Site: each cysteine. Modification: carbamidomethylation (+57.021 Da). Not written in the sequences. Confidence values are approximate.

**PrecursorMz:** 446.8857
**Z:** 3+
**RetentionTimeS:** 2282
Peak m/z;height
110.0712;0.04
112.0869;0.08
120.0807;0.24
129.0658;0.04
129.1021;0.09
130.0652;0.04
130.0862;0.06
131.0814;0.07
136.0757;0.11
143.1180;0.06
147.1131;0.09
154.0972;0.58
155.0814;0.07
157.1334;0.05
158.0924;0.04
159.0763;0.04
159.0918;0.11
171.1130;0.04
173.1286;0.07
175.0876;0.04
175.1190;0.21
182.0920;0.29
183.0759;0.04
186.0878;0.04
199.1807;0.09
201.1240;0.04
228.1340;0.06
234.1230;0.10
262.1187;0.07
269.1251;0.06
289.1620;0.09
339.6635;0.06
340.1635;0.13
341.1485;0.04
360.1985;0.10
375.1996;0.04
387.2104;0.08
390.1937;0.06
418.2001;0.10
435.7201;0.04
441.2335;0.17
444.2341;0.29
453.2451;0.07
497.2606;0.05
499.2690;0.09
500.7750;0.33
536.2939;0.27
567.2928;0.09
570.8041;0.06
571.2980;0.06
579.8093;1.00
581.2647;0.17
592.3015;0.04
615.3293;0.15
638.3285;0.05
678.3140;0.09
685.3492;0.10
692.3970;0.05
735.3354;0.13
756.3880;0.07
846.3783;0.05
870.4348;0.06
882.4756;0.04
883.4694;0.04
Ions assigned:
- 175.1190: y1
- 289.1620: y2
- 418.2001: y3
- 581.2647: y4
- 678.3140: y5
- 339.6635: y5^2
- 735.3354: y6
- 262.1187: b2
- 375.1996: b3
- 158.0924: y1-17
- 846.3783: y7-17
- 234.1230: a2
- 112.0869: immonium R-17
- 120.0807: immonium F
- 136.0757: immonium Y
Possible sequences:
#1 NFITQGPYENR 0.99
Error: -0.9 ppm
Matched intensity: 22%
Cleavages seen: 8 of 10
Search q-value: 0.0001
Neutral mass: 1337.635 Da
Residues whose order the peaks leave open: N1-F2, T4-Q5

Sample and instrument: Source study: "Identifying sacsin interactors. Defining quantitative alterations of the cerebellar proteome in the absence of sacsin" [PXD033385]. The study's record names Homo sapiens and Mus musculus. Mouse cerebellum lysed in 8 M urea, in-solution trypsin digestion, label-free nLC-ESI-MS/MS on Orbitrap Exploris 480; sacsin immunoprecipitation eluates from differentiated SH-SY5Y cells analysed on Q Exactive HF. Experimental condition: strain: C57BL/6; material: cerebellum; genotype: Sacs knockout; extract: whole tissue lysate (8 M urea); method: Orbitrap Exploris 480. Enzyme: trypsin. Fragmentation method: HCD.